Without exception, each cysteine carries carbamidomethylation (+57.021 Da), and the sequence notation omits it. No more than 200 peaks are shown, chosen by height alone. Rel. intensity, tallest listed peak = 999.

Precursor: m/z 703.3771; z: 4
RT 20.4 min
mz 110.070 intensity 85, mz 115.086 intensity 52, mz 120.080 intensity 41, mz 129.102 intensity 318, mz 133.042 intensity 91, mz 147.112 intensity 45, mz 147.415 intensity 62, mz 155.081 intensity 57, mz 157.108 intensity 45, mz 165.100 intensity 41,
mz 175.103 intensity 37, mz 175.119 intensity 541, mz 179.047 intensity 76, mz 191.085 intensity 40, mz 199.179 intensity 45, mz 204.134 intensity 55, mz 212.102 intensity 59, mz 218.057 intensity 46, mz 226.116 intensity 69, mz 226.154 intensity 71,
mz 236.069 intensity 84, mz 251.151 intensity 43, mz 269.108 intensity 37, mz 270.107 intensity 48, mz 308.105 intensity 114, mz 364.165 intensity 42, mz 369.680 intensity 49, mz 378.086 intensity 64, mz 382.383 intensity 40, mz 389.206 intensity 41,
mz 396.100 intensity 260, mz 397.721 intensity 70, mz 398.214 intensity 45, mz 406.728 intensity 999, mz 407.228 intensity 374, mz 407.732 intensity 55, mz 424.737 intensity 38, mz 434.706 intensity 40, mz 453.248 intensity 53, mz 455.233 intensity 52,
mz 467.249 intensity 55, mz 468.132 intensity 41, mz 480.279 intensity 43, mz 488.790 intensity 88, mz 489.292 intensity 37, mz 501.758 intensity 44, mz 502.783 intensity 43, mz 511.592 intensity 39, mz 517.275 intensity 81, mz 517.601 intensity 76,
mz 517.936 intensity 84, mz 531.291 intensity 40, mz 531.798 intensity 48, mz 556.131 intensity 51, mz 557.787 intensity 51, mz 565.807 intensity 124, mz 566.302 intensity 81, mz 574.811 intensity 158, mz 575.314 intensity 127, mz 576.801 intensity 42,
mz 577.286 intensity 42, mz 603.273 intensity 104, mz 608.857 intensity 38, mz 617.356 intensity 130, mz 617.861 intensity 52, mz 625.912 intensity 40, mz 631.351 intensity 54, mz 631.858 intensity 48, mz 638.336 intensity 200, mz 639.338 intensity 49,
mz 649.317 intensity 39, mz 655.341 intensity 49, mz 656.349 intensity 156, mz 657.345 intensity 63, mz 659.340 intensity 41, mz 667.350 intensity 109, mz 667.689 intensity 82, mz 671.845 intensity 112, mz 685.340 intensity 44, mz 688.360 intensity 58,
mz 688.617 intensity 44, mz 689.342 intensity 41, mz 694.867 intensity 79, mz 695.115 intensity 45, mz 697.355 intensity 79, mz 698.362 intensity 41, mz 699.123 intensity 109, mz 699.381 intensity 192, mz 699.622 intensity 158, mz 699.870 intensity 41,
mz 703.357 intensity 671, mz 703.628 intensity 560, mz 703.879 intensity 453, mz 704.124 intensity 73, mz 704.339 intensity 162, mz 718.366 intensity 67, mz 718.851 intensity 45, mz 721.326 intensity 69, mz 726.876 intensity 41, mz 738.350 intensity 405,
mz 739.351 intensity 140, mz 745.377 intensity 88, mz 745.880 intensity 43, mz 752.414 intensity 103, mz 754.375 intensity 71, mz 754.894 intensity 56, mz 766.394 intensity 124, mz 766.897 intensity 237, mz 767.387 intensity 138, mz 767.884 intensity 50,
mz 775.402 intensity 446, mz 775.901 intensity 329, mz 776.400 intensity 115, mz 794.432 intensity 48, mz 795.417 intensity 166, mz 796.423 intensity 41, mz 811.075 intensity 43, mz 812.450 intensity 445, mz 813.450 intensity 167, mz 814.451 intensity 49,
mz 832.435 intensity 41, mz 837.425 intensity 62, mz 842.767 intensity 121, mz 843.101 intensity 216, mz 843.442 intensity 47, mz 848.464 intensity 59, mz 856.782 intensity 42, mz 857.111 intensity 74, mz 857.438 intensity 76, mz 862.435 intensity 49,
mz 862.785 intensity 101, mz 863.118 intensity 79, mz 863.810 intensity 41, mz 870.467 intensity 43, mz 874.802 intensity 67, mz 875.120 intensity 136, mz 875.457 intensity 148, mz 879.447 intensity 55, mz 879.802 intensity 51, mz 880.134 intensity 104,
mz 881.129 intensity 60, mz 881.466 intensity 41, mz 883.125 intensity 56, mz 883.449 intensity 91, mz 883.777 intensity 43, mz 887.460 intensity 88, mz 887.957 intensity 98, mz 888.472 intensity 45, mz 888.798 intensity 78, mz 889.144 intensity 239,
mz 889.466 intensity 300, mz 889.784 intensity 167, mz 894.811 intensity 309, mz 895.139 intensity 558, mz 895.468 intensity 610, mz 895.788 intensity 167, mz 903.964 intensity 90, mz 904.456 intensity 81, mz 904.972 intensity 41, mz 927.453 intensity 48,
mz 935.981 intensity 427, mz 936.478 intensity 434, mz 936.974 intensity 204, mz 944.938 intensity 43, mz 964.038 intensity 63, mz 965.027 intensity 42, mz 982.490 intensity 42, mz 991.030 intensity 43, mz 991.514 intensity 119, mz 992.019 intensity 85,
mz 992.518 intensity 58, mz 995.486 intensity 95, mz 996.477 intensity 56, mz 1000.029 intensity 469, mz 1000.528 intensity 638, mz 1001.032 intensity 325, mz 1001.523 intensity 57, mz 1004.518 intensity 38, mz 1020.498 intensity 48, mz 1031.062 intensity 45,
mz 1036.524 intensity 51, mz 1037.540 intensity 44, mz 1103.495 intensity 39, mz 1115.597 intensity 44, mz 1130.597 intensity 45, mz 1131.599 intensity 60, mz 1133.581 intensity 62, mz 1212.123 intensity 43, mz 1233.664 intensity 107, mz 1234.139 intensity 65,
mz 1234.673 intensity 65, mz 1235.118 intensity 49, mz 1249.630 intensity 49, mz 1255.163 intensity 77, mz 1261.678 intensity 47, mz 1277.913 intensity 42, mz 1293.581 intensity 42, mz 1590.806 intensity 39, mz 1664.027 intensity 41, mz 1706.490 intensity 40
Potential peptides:
1. KPNSRPAPGVGSLPGSRPQDPQGAAGRR (90%)
Molecular formula: C117H196N44O37; Precursor error: -0.5 ppm; Matched intensity: 41%; Order taken from the database: N3-S4, R5-P8, G15-R17, P18-D20, Q22-A25, G26-R27
Matched peaks:
y1 +R: 175.119
y8: 812.450
y8(2+): 406.728
y11(2+) +PQD: 576.801
y14(2+) +GSR: 726.876
y15(2+) +P: 775.402
y15(3+): 517.275
y18(2+) +GSL: 903.964
y24(3+): 795.417
y26(3+) +NS: 862.435
y27(3+) +P: 894.811
b2 +KP: 226.154
b8: 848.464
b8(2+): 424.737
b9(2+) +G: 453.248
b10(2+) +V: 502.783
b11(2+) +G: 531.291
b12(2+) +S: 574.811
b13 +L: 1261.678
b13(2+): 631.351
b20(2+): 1000.029
b21(3+) +P: 699.381
b25(2+): 1212.123
b27(3+) +GR: 879.447
y1-18: 157.108
y8-17(2+): 398.214
y9-18(2+): 455.233
y14-17(2+): 718.366
y15-18(2+): 766.394
y15-17(2+): 766.897
b12-18: 1130.597
b12-17: 1131.599
b12-18(2+): 565.807
b15-17(2+): 699.870
b20-18(2+): 991.030
b20-17(2+): 991.514
parent-17(4+): 699.123
internal-APG: 226.116
y8(2+) 13C: 407.228
y8(2+) 13C2: 407.732
b11(2+) 13C: 531.798
b12(2+) 13C: 575.314
b13(2+) 13C: 631.858
y15(2+) 13C: 775.901
y15(2+) 13C2: 776.400
y8 13C: 813.450
y8 13C2: 814.451
y27(3+) 13C: 895.139
y27(3+) 13C2: 895.468
b20-17(2+) 13C: 992.019
b20-17(2+) 13C2: 992.518
b20(2+) 13C: 1000.528
b20(2+) 13C2: 1001.032

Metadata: Conditions of this sample: run type: standard. Fragmentation | HCD. Sample: chemically synthesised peptides.